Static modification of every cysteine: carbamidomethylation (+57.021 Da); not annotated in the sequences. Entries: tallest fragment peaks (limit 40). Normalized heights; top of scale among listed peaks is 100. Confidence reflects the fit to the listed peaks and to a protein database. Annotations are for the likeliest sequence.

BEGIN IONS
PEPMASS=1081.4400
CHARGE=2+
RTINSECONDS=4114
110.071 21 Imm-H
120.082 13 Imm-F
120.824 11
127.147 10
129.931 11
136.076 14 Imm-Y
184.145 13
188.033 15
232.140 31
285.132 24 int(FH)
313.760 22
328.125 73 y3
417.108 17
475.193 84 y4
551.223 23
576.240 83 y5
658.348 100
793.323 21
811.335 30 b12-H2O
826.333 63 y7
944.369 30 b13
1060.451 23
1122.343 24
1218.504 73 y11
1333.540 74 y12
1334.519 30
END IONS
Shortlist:
  GSGPSGGSGGGAN(deam)GTSFSYTFHGD [fairly high, 90%]
Mods: deamidation on N13; Molecular formula: C90H124N26O37; Monoisotopic mass: 2160.8621 Da; Error: +1.6 ppm; Share of listed intensity explained: 62%; Taxon: Homo sapiens

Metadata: The sample was taken from Homo sapiens. Tandem mass spectra were obtained by HCD.